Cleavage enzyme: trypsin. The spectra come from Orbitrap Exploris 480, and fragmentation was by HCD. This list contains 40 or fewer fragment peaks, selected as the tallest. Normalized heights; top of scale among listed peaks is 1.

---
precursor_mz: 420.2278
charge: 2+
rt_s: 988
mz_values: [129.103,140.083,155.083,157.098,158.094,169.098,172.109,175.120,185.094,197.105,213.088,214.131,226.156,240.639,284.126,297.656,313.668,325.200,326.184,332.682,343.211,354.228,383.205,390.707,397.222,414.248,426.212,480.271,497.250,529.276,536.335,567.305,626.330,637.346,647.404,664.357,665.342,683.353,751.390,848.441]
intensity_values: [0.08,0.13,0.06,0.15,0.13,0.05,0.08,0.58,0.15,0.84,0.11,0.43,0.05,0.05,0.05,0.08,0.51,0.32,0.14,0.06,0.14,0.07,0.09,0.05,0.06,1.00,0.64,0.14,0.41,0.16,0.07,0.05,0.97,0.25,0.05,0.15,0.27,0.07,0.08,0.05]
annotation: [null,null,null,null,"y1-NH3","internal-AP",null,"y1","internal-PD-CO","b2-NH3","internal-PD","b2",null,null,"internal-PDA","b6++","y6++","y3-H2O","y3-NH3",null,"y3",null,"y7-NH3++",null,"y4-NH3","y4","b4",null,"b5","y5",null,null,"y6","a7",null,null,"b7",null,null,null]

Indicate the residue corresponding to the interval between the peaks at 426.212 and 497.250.
The interval measures 71.038 and matches alanine (A), residue mass 71.037.

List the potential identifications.
GRPDAPAR
How sure: confident, 99%

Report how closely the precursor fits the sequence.
The theoretical m/z is 420.2278, which gives an error of +0.1 ppm.